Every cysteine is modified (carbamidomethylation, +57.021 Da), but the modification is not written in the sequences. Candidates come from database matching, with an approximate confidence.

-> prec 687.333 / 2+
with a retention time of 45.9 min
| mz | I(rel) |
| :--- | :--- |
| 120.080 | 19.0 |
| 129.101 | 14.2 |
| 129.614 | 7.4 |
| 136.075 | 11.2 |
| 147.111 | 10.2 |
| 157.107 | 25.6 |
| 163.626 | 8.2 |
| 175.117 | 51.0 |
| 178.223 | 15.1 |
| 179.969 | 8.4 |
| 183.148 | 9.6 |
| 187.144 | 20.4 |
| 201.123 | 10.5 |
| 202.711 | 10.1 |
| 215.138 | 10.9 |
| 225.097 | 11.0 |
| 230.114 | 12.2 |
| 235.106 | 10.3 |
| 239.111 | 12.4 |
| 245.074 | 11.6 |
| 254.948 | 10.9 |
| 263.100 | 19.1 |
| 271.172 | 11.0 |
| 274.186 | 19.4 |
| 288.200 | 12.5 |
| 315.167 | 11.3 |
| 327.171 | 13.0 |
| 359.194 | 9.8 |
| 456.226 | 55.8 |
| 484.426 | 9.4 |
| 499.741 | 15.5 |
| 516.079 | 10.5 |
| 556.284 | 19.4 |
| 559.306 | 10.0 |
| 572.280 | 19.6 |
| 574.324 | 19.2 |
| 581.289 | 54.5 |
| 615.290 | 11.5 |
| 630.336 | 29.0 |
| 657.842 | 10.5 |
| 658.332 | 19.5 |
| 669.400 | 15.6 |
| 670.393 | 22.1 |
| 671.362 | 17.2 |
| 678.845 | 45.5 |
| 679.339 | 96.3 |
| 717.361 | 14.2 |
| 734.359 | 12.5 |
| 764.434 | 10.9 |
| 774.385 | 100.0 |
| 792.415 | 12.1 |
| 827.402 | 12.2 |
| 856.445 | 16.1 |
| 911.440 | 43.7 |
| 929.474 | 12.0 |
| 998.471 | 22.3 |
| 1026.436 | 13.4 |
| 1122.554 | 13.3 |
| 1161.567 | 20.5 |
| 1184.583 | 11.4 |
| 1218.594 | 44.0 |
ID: FDLSHGSPQMVR
Match probability: 99%
Bonds covered: 8 of 11
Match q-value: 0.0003
Protein match: Kinase suppressor of Ras 1 (KSR1, Q8IVT5)
Position in protein: 328-339
Precursor neutral mass: 1372.651 Da
Order taken from the database: F1-D2, P8-M10
Fragment assignments:
m/z 774.39: y7+
m/z 456.23: y8++
m/z 175.12: y1+
m/z 911.44: y8+
m/z 630.34: y5+
m/z 157.11: y1-H2O+
m/z 998.47: y9+
m/z 556.28: y10++
m/z 274.19: y2+
m/z 263.10: b2+
m/z 120.08: imm F
m/z 499.74: y9++
m/z 717.36: y6+
m/z 235.11: a2+

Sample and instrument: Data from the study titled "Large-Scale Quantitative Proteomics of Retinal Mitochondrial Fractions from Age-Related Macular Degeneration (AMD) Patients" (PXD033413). The sample analysed here came from Homo sapiens. Conditions of this sample: material: retinal pigment epithelium, organelle-enriched fraction; clinical group: no AMD (Minnesota Grading System stage 1). Protein cleavage by trypsin. Acquisition instrument: Orbitrap Fusion Lumos.